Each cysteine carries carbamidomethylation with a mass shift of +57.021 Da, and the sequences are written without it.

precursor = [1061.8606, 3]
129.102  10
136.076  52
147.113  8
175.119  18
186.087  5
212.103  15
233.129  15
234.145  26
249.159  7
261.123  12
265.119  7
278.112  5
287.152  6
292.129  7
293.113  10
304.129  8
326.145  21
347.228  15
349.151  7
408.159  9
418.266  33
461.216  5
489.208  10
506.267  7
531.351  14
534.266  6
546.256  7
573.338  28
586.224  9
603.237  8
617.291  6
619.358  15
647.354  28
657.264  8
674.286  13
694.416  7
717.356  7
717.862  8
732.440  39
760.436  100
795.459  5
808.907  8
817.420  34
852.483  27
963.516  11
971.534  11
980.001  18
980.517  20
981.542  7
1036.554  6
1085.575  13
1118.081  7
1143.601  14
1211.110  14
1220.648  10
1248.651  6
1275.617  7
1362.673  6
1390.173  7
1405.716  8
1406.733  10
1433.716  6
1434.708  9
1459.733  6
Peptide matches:
* FRETLLPNNYNAYESDLYQGTYIALSK | 0.99
Modified residues: none | Formula: C145H215N35O46 | Theoretical neutral mass: 3182.5560 Da | Precursor mass error: +1.2 ppm | Share of listed intensity explained: 68% | Cleavages seen: 17 of 26 | Measured neutral mass: 3182.560 Da | Stretches of unproven order: F1-T4, P7-N8, Y13-L17, Y18-Q19
Ion assignments:
147.113,y1
234.145,y2
347.228,y3
418.266,y4
531.351,y5
694.416,y6
795.459,y7
852.483,y8
1143.601,y10
534.266,b4
647.354,b5
760.436,b6
971.534,b8
1085.575,b9
1248.651,b10
1362.673,b11
1433.716,b12
717.356,b12++
129.102,y1-H2O
963.516,y9-NH3
287.152,b2-NH3
619.358,a5
732.440,a6
1220.648,a10
1405.716,a12
186.087,internal-NA
212.103,internal-PN
265.119,internal-TY
278.112,internal-NY
292.129,internal-YQ
293.113,internal-YE
326.145,internal-PNN
349.151,internal-YNA
489.208,internal-PNNY
674.286,internal-PNNYNA
136.076,imm. Y
717.862,b12++ M+1
1434.708,b12 M+1

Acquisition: Experimental condition: run type: standard. Fragmentation was done with HCD. The sample consists of synthetic peptides.